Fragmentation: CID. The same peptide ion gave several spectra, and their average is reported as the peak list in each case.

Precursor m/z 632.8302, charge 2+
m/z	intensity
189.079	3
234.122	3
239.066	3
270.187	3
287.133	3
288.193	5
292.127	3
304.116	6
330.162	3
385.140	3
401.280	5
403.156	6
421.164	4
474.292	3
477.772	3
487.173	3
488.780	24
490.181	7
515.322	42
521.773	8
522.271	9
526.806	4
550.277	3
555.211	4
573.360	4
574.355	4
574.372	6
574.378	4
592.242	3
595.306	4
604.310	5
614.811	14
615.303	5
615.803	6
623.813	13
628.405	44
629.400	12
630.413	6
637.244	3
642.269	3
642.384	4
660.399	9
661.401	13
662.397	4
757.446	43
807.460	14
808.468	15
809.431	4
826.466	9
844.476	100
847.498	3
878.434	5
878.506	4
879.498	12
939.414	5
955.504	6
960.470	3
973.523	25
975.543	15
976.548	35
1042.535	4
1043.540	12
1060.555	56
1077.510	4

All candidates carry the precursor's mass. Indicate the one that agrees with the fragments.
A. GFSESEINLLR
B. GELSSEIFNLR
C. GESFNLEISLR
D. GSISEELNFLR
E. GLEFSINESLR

A fits best. Matched b and y ions per candidate: 12 for A, 4 for B, 4 for C, 3 for D and 2 for E.

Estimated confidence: 99%
Fragment annotation: y2 at 288.193, y3 at 401.280, y4 at 515.322, y5 at 628.405, y6 at 757.446, y7 at 844.476, y8 at 973.523, y9 at 1060.555, y10²⁺ at 604.310, b3 at 292.127, b4 at 421.164, b6 at 637.244, y2-H2O at 270.187, y7-H2O at 826.466, y8-H2O at 955.504, y9-H2O at 1042.535, y9-H2O²⁺ at 521.773, y9-NH3²⁺ at 522.271, y10-H2O²⁺ at 595.306, b4-H2O at 403.156, b5-H2O at 490.181, p-H2O²⁺ at 623.813, SEI internal at 330.162, y5 13C at 629.400, y5 13C2 at 630.413